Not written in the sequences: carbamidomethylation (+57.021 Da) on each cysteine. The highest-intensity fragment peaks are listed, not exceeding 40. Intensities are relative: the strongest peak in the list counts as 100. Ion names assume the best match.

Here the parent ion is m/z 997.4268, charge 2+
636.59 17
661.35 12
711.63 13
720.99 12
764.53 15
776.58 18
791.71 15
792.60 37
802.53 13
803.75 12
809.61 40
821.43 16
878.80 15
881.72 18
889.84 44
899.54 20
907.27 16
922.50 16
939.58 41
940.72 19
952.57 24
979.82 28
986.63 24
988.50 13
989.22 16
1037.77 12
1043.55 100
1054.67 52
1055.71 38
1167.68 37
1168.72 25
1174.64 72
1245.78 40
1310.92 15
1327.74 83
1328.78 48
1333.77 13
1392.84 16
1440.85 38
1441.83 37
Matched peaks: 1327.74 = y10, 1054.67 = y8, 1328.78 = y10 iso1, 889.84 = y14^2+, 939.58 = y7, 1440.85 = y11, 1441.83 = y11 iso1, 1167.68 = y9, 1168.72 = y9 iso1, 940.72 = y7 iso1, 776.58 = y6, 922.50 = b8-H2O or y7-NH3, 988.50 = precursor-H2O^2+, 802.53 = y12^2+, 1333.77 = b11, 720.99 = y11^2+
Candidate sequences:
1) TDSSYLCLDYDEHTFK - 0.99
Chemical formula: C87H124N20O32S
Calculated monoisotopic mass: 1992.8411 Da
Matched intensity: 45%
Backbone bonds with an ion: 9 of 15
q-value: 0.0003
Protein's organism: Bacillus subtilis
Neutral mass: 1992.839 Da

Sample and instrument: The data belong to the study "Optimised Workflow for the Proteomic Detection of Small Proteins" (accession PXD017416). Sample organism: Bacillus subtilis subsp. subtilis str. 168. Sample details: strain: 168 trp+; material: cells; extract: trypsin digest; method: LTQ Orbitrap Elite, CID. Digestion protease: trypsin. Peptide fragmentation: CID. Fragment tolerance: 0.5 m/z.